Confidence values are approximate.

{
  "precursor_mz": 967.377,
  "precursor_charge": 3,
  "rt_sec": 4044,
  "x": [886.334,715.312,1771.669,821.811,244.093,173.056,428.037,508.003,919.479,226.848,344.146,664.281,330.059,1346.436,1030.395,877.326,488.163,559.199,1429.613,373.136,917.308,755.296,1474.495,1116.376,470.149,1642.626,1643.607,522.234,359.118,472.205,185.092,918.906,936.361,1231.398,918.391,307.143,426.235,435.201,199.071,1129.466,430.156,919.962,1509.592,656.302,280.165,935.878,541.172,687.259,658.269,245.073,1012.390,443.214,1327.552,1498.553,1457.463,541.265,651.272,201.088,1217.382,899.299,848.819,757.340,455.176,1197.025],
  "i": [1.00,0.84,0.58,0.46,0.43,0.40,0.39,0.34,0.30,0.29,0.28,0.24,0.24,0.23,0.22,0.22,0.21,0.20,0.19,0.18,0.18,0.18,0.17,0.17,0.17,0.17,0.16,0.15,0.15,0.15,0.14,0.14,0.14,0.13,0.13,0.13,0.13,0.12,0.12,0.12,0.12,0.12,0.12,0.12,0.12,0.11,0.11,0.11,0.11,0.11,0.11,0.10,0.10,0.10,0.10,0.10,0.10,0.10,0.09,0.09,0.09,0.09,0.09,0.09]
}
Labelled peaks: 307.143 y2, 435.201 y4, 522.234 y5, 651.272 y6, 1116.376 y8, 1231.398 y9, 1346.436 y10, 1474.495 y11, 1771.669 y14, 886.334 y14++, 173.056 b2, 244.093 b3, 373.136 b4, 488.163 b5, 559.199 b6, 687.259 b7, 917.308 b9, 1030.395 b10, 1129.466 b11, 1457.463 y11-NH3, 877.326 y14-H2O++, 470.149 b5-H2O, 899.299 b9-H2O, 1012.390 b10-H2O, 185.092 PS internal, 201.088 AE internal, 344.146 DDL internal, 359.118 QDD internal, 426.235 PSIQ internal, 430.156 DAQD internal, 443.214 DDLV internal, 472.205 QDDL internal, 541.265 PSIQD internal
Suggested sequence: DGAEDAQDDLVPSIQDDGC[Glutathione]ESGAC[Carbamidomethyl]K
Match probability: 0.90
Chemical formula: C111H174N32O53S3 | Matched intensity: 54% | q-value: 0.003 | From protein: Ribonucleoside-diphosphate reductase 1 subunit alpha (nrdA, P00452) | Location: 736-760 | Organism: Escherichia coli | Observed mass: 2899.109 Da

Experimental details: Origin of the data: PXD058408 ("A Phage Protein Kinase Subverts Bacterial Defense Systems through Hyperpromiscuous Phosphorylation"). Organism of origin: Escherichia coli. The study asks how the T7 phage kinase (T7K, gene 0.7) counteracts bacterial defences, using phosphoproteomics of E. coli infected with wild-type T7 and kinase mutants, other phages, or carrying defence systems. The design includes uninfected controls, kinase knockout and catalytic-dead T7 mutants, time courses, and three biological replicates per infection state. Conditions of this sample: material: cells. The protein sample was treated with trypsin for digestion. Ions fragmented via HCD.